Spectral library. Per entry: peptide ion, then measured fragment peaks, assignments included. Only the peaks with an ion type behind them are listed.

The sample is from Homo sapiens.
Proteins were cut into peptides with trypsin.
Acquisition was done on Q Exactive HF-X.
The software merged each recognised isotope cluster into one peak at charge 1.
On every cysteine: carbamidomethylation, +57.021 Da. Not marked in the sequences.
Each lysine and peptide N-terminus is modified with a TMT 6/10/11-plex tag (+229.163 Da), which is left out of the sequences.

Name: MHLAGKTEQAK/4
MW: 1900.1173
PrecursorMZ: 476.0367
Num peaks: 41
101.0712 19 Q immonium
102.0551 17 E immonium
110.0715 255 H immonium
230.1709 484 intact tag
249.6391 262 b2^2+
333.2166 116 a1
361.2116 483 b1
376.2766 271 y1
415.2879 61 int. GK
447.3139 281 y2
470.2758 223 a2
486.3250 83 int. AGK
498.2708 999 b2
498.3228 36 int. GKT-H2O
516.3351 31 int. GKT
558.3459 99 y3-NH3
575.3731 127 y3
583.3605 80 a3
587.3721 28 int. AGKT
601.3701 17 y7-H2O^2+
611.3546 155 b3
636.8880 21 y8-H2O^2+
645.3781 31 int. GKTE
682.3925 76 b4
686.4048 20 y4-H2O
704.4158 45 y4
716.4167 47 int. KTEQ
739.4150 42 b5
805.4626 40 y5
1068.6766 25 a6
1096.6725 114 b6
1162.7230 32 y6
1179.7097 48 b7-H2O
1197.7202 18 b7
1202.7177 35 y7-NH3
1219.7443 240 y7
1273.7563 53 y8-NH3
1290.7817 268 y8
1298.7659 24 a8
1326.7632 63 b8
1403.8660 39 y9
Assignment confidence: 99%

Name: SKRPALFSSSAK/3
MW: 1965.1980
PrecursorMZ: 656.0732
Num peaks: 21
120.0810 41 F immonium
230.1709 999 intact tag
376.2766 237 y1
415.7853 91 b3^2+
447.3135 69 y2
534.3481 57 y3
621.3840 91 y4
650.0735 95 prec-H2O^3+
708.4109 141 y5
855.4811 75 y6
981.6265 159 b5-NH3
1083.7426 65 a6
1094.7115 147 b6-NH3
1111.7366 58 b6
1136.6527 117 y9
1328.8153 56 b8-NH3
1491.9106 56 a10
1501.8826 44 b10-H2O
1519.9080 43 b10
1562.9482 55 a11
1590.9413 77 b11
Assignment confidence: 99%

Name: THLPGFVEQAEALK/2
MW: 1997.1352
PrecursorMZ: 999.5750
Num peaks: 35
110.0714 68 H immonium
120.0810 20 F immonium
155.0818 32 int. PG
223.1559 57 int. HL-CO
230.1708 488 intact tag
251.1509 63 int. HL
302.1513 85 int. PGF
303.2237 82 a1
331.2187 346 b1
376.2766 351 y1
401.2193 56 int. PGFV
440.2828 218 a2
450.2672 128 b2-H2O
468.2779 999 b2
489.3608 151 y2
530.2618 55 int. PGFVE
553.3673 249 a3
560.3983 203 y3
563.3517 21 b3-H2O
581.3624 571 b3
658.3220 42 int. PGFVEQ
689.4411 91 y4
735.4373 29 b5
760.4789 116 y5
854.5104 39 a6
871.5131 29 y6-NH3
882.5056 67 b6
888.5376 78 y6
1017.5803 86 y7
1110.6179 47 b8
1116.6493 56 y8
1238.6765 45 b9
1320.7383 46 y10
1400.7773 44 y11-NH3
1417.7914 504 y11
Assignment confidence: 99%

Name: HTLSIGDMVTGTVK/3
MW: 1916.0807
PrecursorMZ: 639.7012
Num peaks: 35
104.0530 165 M immonium
110.0715 105 H immonium
159.0769 38 int. TG
173.1290 121 int. LS-CO
183.1134 21 int. LS-H2O
201.1240 116 int. LS
230.1710 488 intact tag
242.1142 29 int. TGT-H2O
260.1250 20 int. TGT
286.1406 55 int. IGD
339.2350 23 a1
367.2300 115 b1
373.1727 62 int. SIGD
376.2768 509 y1
450.2672 24 b2-H2O
468.2802 125 b2
475.3456 201 y2
553.3680 79 a3
563.3528 49 b3-H2O
576.3935 107 y3
581.3627 205 b3
615.4050 65 y4-H2O
633.4154 266 y4
650.3842 305 b4-H2O
668.3949 403 b4
716.4514 69 y5-H2O
734.4636 295 y5
753.4841 77 a5
763.4682 82 b5-H2O
781.4789 52 b5
833.5323 36 y6
838.5006 83 b6
935.5167 20 b7-H2O
953.5283 999 b7
1084.5697 88 b8
Assignment confidence: 99%

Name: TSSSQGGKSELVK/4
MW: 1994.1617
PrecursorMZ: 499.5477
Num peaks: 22
101.0712 118 Q immonium
102.0552 57 E immonium
217.0827 53 int. SE
230.1711 999 intact tag
331.2189 99 b1
376.2769 641 y1
418.2513 176 b2
472.3096 69 int. GGK
475.3456 425 y2
477.2904 81 a3
487.2726 204 b3-H2O
505.2834 282 b3
574.3060 183 b4-H2O
588.4306 169 y3
592.3152 151 b4
1174.6532 44 b8-NH3
1191.6759 74 b8
1218.7860 81 y7
1275.8086 440 y8
1379.7581 74 a10
1403.8655 48 y9
1407.7524 117 b10
Assignment confidence: 99%